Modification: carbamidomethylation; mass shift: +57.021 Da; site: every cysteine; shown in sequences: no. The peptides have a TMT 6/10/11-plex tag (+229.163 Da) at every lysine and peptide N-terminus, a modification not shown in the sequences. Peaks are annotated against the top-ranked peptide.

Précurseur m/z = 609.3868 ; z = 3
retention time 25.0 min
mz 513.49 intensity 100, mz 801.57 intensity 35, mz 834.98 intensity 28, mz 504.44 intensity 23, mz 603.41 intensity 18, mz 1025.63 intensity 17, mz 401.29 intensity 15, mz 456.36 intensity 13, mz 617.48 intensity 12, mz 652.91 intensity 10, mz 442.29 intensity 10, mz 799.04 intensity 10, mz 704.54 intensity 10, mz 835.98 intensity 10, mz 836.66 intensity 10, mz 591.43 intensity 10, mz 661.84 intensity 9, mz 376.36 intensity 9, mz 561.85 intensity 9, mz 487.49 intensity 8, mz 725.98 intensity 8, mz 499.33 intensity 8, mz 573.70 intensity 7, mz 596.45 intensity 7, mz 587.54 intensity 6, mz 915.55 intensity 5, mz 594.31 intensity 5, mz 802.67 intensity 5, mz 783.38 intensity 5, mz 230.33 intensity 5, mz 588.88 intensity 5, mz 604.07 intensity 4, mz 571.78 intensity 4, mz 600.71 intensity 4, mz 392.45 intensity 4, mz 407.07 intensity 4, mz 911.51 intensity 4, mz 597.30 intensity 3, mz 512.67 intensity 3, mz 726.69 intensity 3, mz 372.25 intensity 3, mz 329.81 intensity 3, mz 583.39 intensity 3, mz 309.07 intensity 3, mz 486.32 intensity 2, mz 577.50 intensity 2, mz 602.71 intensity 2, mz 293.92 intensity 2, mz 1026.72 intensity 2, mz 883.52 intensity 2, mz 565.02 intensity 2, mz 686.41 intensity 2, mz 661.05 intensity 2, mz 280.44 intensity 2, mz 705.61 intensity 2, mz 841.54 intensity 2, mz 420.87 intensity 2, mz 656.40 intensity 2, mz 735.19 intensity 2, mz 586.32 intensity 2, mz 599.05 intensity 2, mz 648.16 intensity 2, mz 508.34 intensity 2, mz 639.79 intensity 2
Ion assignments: {"376.36": "y1 +K", "504.44": "y2 +Q", "617.48": "y3 +L", "704.54": "y4 +S", "801.57": "y5 +P", "401.29": "y5^2+", "915.55": "y6 +N", "587.54": "b1 +K", "420.87": "b4^2+ +VGP", "456.36": "b5^2+ +A", "1025.63": "b6 +N", "513.49": "b6^2+", "661.84": "b9^2+ +PSL", "725.98": "b10^2+ +Q", "652.91": "b9-H2O^2+", "561.85": "b7^2+ or y9-H2O^2+", "603.41": "prec-H2O^3+", "705.61": "y4 isotope", "802.67": "y5 isotope", "1026.72": "b6 isotope"}
Peptide call: KVGPANPSLQK, probability 0.99
Monoisotopic mass: 1825.1394 Da | Error: -0.5 ppm | Backbone bonds with an ion: 8 of 10 | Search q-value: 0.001 | Protein: Carbonic anhydrase 1 (Ca1, P13634) | Taxon: Mus musculus | Precursor neutral mass: 1825.139 Da

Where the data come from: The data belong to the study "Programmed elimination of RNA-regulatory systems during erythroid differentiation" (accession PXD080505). The study's record names Homo sapiens and Mus musculus. Proteins were digested with trypsin. Ion dissociation was performed by CID. Low-resolution MS/MS; allow 0.5 m/z on fragment masses.